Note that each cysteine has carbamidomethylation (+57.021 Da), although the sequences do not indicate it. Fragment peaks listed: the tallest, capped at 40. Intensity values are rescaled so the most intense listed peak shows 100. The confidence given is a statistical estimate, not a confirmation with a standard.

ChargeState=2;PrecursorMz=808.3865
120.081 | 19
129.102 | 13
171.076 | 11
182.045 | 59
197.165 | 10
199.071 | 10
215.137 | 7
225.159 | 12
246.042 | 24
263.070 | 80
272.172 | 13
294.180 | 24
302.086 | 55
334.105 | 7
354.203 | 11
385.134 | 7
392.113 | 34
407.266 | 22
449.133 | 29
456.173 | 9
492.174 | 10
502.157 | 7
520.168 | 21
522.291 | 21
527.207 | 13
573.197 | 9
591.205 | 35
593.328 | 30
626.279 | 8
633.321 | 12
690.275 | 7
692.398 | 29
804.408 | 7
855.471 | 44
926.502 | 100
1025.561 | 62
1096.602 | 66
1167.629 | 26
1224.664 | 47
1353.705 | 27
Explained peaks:
F immonium	120.081
y1-H2O	129.102
b2-CH4SO	199.071
b2	263.070
y2	294.180
internal M[Oxidation]EG	334.105
b4-CH4SO	385.134
b3	392.113
y3	407.266
b4	449.133
b5-CH4SO	456.173
a5	492.174
b5-H2O	502.157
b5	520.168
y4	522.291
b6-CH4SO	527.207
b6-H2O	573.197
b6	591.205
y5	593.328
b7-CH4SO	626.279
b7	690.275
y6	692.398
y7	855.471
y8	926.502
y9	1025.561
y10	1096.602
y11	1167.629
y12	1224.664
y13	1353.705
ID: DM[Oxidation]EGAAVAYVADIFK, 0.99
Modifications: oxidation on M2
Formula: C72H110N16O24S
Monoisotopic mass: 1614.7600 Da
Intensity explained: 79%
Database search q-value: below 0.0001
Organism: Arabidopsis thaliana
Neutral mass: 1614.758 Da
Residues the ladder does not order: D1-M2, F14-K15

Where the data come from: Taxon: Arabidopsis thaliana. The sample: strain: Columbia-0; genotype: wild type. Digestion protease: trypsin. Spectra were recorded on Q Exactive HF using HCD fragmentation.